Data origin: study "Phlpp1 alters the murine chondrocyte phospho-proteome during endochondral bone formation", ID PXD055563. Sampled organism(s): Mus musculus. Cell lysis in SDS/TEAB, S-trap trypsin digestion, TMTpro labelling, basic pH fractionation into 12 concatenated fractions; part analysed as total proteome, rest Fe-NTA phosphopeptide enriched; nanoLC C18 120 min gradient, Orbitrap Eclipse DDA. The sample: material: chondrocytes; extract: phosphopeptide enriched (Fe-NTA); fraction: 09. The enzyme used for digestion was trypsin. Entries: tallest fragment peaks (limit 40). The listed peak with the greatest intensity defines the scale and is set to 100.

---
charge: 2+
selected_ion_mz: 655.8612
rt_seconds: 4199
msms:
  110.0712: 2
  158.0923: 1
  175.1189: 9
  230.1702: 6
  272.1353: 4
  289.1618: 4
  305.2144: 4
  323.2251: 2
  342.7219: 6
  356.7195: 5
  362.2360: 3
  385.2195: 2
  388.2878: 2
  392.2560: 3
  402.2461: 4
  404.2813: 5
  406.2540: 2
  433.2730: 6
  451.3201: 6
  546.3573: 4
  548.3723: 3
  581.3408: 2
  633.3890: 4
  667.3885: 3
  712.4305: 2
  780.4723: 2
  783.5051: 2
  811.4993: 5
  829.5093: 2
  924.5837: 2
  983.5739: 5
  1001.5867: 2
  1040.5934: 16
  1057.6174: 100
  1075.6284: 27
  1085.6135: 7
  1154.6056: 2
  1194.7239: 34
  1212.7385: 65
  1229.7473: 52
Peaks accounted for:
m/z 175.1189: y(1)
m/z 289.1618: y(2)
m/z 402.2461: y(3)
m/z 362.2360: b(1)
m/z 433.2730: b(2)
m/z 546.3573: b(3)
m/z 158.0923: y(1)-NH3
m/z 272.1353: y(2)-NH3
m/z 385.2195: y(3)-NH3
m/z 581.3408: y(5)-NH3
m/z 667.3885: y(6)-H3PO4
m/z 780.4723: y(7)-H3PO4
m/z 712.4305: b(5)-H3PO4
m/z 811.4993: b(6)-H3PO4
m/z 924.5837: b(7)-H3PO4
m/z 305.2144: tag ion
Candidates, best first: {"(+304.21)-GAIS(+79.97)PVLNR": "90%"}
Modified residues: a TMTpro tag on the N-terminus and phosphorylation on S4
Chemical formula: C48[13C]7H97N14[15N]2O18P
Calculated mass: 1309.7080 Da
Error: -0.1 ppm
Bond coverage: 6 of 8
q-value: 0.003
Peptide ends: one end was not made by the enzyme
Order not shown by the fragments: S4-V6